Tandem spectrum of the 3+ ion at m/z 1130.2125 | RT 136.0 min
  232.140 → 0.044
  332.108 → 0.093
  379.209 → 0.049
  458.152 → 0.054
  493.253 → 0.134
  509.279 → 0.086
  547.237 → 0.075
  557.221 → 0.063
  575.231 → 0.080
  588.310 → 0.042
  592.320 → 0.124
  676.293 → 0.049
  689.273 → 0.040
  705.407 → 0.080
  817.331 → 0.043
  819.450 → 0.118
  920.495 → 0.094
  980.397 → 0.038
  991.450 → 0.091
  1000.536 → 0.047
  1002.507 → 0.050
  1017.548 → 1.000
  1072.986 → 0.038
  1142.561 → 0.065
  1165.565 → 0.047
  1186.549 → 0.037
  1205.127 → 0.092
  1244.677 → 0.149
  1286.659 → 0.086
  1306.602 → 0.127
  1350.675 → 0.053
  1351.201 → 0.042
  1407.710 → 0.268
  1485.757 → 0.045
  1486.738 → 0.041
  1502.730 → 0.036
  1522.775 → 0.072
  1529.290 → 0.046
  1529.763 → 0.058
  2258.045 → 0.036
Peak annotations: 232.140 is y2; 332.108 is b3; 379.209 is y3; 458.152 is b5-H2O; 493.253 is y4; 509.279 is y9^2; 547.237 is a6; 557.221 is b6-H2O; 575.231 is b6; 592.320 is y5; 676.293 is int PVNSYD; 689.273 is b7; 705.407 is y6; 817.331 is b8; 819.450 is y7; 920.495 is y8; 980.397 is b9; 991.450 is b18^2; 1000.536 is y9-NH3; 1017.548 is y9; 1072.986 is b19^2; 1186.549 is b21^2; 1205.127 is y21^2; 1244.677 is y11; 1286.659 is y22^2; 1306.602 is b12; 1350.675 is y23^2; 1485.757 is y26^2; 1502.730 is b14; 1522.775 is y13; 2258.045 is b20
Assignment: TN[Deamidated]DSGVNQYGLRPVNSYDYLNPTNLVNFGR
Reliability: 0.95
Mods: deamidation on N2
Monoisotopic mass: 3387.6120 Da
Precursor mass error: +1.1 ppm
Bonds covered: 20 of 29
Protein's organism: Leishmania tarentolae
Measured neutral mass: 3387.616 Da

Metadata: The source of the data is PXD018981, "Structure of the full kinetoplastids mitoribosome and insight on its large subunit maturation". Species in the dataset: Leishmania tarentolae and Trypanosoma cruzi cruzi. enzyme=trypsin. Spectra were recorded on Q Exactive using HCD fragmentation.